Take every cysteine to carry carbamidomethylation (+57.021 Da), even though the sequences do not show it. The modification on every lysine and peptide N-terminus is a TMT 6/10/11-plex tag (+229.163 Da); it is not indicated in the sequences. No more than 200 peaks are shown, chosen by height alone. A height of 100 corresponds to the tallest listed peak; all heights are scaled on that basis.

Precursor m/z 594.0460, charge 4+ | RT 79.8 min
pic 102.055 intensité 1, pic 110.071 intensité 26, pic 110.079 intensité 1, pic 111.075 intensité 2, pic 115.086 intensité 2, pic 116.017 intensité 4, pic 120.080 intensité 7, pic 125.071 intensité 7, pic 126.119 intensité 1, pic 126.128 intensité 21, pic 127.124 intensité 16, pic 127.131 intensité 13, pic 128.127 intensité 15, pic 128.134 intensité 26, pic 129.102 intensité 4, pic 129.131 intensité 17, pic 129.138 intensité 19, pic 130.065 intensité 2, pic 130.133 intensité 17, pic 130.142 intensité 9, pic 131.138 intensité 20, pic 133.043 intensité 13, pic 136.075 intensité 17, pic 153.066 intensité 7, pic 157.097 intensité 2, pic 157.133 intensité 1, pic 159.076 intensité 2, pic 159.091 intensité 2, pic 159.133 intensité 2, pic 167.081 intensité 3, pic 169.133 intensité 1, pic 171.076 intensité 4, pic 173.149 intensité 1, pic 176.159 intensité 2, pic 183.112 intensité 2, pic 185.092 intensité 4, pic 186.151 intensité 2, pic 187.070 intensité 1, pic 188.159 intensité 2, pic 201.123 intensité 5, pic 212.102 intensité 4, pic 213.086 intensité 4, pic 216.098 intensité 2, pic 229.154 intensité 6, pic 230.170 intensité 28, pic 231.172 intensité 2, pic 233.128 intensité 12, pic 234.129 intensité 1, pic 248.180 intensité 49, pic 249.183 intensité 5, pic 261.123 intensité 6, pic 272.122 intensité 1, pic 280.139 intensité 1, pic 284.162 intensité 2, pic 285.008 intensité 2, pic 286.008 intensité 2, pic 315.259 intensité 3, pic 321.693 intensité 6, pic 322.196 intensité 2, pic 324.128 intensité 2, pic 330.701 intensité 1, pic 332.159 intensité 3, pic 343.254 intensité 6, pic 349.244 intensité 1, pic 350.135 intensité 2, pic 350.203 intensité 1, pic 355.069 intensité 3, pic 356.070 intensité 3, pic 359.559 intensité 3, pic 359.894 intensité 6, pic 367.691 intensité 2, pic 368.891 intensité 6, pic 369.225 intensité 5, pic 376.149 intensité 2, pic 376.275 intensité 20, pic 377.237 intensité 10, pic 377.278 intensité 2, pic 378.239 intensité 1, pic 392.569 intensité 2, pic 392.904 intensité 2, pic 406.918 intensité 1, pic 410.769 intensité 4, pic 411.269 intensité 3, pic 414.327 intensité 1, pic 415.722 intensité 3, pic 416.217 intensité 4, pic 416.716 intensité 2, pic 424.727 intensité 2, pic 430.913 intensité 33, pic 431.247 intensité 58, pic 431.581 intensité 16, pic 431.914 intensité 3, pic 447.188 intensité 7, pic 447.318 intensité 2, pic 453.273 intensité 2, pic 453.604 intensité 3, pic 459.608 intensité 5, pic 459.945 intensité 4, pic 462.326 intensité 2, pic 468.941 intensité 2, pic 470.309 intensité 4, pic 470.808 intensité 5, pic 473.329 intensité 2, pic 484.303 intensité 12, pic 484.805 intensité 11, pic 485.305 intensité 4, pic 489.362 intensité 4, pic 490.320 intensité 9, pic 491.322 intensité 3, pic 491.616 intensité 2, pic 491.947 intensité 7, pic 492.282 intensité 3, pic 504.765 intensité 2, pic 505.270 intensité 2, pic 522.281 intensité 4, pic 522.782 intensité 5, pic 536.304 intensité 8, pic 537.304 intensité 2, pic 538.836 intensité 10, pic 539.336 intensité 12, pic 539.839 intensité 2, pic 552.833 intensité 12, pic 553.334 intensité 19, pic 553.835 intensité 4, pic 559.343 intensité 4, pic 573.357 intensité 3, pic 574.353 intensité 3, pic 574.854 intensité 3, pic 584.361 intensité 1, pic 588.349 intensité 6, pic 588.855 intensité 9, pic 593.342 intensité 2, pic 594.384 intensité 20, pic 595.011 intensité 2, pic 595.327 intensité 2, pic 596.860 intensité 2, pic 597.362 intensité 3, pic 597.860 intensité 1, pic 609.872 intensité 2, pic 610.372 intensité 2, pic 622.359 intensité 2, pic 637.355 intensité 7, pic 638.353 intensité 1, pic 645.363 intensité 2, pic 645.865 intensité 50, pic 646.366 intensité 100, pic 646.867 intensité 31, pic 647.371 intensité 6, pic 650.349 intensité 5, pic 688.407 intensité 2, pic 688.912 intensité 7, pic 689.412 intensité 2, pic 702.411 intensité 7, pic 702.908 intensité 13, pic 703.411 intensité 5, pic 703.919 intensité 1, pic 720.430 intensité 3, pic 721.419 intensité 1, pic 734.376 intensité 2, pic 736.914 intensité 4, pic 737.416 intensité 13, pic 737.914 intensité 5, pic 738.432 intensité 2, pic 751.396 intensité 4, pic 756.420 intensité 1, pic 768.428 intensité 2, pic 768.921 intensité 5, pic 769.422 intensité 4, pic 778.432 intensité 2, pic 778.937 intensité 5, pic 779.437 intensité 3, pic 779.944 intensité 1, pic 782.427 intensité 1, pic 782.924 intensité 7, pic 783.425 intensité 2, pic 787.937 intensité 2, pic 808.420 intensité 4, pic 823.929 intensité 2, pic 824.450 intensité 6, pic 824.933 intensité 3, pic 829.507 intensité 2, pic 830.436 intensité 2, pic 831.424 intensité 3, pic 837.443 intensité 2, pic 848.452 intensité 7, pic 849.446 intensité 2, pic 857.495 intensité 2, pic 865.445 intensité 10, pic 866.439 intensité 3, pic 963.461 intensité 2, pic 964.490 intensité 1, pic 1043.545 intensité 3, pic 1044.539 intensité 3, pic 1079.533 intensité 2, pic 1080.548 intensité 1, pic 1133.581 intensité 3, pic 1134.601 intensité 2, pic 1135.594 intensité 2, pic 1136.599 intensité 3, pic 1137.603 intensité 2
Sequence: FLCTGGVDPYADPNTCK (confidence 0.99)
PTMs: only the fixed ones
Precursor mass error: +0.1 ppm
Intensity explained: 29%
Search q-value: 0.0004
Organism: Bos taurus
Measured neutral mass: 2372.155 Da
Order not fixed by the main ion series: V7-D8, P9-A11, P13-N14
Peak identities:
| m/z | ion |
|---|---|
| 120.080 | Imm-F |
| 126.119 | tag reporter |
| 126.128 | tag reporter |
| 127.124 | tag reporter |
| 127.131 | tag reporter |
| 128.127 | tag reporter |
| 128.134 | tag reporter |
| 129.131 | tag reporter |
| 129.138 | tag reporter |
| 130.133 | tag reporter |
| 130.142 | tag reporter |
| 131.138 | tag reporter |
| 133.043 | Imm-C(cam) |
| 136.075 | Imm-Y |
| 230.170 | cleaved tag |
| 231.172 | cleaved tag isotope |
| 349.244 | a1 |
| 367.691 | y4-NH3^2+ |
| 376.275 | y1 |
| 377.237 | b1 |
| 377.278 | y1 isotope |
| 378.239 | b1 isotope |
| 415.722 | y5-H2O^2+ |
| 416.217 | y5-NH3^2+ |
| 416.716 | y5-NH3^2+ isotope |
| 424.727 | y5^2+ |
| 462.326 | a2 |
| 490.320 | b2 |
| 491.322 | b2 isotope |
| 536.304 | y2 |
| 537.304 | y2 isotope |
| 622.359 | a3 |
| 637.355 | y3 |
| 638.353 | y3 isotope |
| 650.349 | b3 |
| 734.376 | y4-NH3 |
| 751.396 | b4 |
| 808.420 | b5 |
| 830.436 | y5-H2O |
| 831.424 | y5-NH3 |
| 837.443 | a6 |
| 848.452 | y5 |
| 865.445 | b6 |
| 963.461 | y6 |
| 1079.533 | b8 |

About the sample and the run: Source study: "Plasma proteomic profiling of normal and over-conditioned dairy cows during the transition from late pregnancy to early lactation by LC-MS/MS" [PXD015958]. Taxonomy: Bos taurus. Sample conditions: strain: Holstein; material: blood plasma. Protein cleavage by trypsin. The experiment used Q Exactive Plus as its mass spectrometer.